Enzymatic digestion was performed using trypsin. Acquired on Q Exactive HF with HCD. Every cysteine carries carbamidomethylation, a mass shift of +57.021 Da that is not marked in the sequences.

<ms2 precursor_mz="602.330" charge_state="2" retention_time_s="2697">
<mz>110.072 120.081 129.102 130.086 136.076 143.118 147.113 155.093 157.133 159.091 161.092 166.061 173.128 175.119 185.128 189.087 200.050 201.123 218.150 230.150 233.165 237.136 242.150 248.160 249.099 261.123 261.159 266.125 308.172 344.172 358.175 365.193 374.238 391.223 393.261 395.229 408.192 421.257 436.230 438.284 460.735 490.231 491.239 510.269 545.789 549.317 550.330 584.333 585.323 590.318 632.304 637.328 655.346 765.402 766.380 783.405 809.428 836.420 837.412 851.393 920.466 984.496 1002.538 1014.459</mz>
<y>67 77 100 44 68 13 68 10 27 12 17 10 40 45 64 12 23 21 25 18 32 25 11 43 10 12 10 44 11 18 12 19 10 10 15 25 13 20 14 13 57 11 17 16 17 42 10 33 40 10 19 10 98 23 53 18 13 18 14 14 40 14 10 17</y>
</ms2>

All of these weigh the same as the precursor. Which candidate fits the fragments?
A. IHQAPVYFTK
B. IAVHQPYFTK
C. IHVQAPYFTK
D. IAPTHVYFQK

Option B, IAVHQPYFTK.

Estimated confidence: high, 99%
Fragment matches: 129.102 (y1-18), 655.346 (y5), 120.081 (Imm-F), 147.113 (y1), 136.076 (Imm-Y), 110.072 (Imm-H), 185.128 (b2), 460.735 (y7^2+), 766.380 (y6-17), 130.086 (y1-17), 266.125 (int. HQ), 248.160 (y2), 549.317 (b5), 920.466 (y7), 157.133 (a2), 395.229 (y3), 237.136 (int. VH), 421.257 (b4), 365.193 (int. VHQ), 783.405 (y6), 230.150 (y2-18), 545.789 (y9^2+), 510.269 (y8^2+), 393.261 (a4), 436.230 (int. AVHQ), 809.428 (b7), 408.192 (int. PYF), 261.123 (int. PY), 308.172 (int. AVH), 637.328 (y5-18)